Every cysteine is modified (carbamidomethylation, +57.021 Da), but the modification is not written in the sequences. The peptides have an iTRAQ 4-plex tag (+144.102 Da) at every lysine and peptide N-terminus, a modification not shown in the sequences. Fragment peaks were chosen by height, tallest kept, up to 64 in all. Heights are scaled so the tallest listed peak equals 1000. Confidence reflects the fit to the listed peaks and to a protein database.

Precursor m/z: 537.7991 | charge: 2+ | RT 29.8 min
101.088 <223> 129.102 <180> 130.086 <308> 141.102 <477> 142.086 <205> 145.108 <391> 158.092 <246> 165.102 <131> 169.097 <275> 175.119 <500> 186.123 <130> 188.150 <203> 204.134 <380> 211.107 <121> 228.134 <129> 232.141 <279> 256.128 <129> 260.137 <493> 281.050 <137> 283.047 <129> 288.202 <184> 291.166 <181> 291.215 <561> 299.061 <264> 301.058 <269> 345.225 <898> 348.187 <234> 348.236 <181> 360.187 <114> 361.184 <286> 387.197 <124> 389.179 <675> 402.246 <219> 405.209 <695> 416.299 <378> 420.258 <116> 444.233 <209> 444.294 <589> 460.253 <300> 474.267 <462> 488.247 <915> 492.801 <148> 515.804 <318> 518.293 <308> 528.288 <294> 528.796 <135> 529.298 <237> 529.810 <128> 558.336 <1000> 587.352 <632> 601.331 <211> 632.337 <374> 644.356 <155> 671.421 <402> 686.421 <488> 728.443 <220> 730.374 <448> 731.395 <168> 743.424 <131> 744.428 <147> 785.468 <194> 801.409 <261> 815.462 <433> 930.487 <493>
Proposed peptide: DEVIEAVR, probability 0.99
Modifications: only the fixed ones | Elemental formula: C43[13C]3H79N12[15N]O16 | Calculated monoisotopic mass: 1073.5839 Da | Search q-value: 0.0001 | Protein's organism: Homo sapiens | Neutral mass: 1073.584 Da | Stretches of unproven order: none
Fragment assignments:
* 145.11 = intact tag
* 158.09 = y1-NH3
* 175.12 = y1
* 232.14 = a1
* 260.14 = b1
* 345.23 = y3
* 361.18 = a2
* 389.18 = b2
* 460.25 = a3
* 474.27 = y4
* 488.25 = b3
* 528.80 = precursor-H2O^2
* 587.35 = y5
* 601.33 = b4
* 686.42 = y6
* 730.37 = b5
* 801.41 = b6
* 815.46 = y7

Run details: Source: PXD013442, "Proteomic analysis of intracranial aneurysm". Sampled organism(s): Homo sapiens. Recorded for this sample: material: brain vessel tissue; groups in itraq mix: control and three intracranial aneurysm subgroups (pooled). The proteins underwent trypsin digestion. Instrument = LTQ Orbitrap; fragmentation = HCD.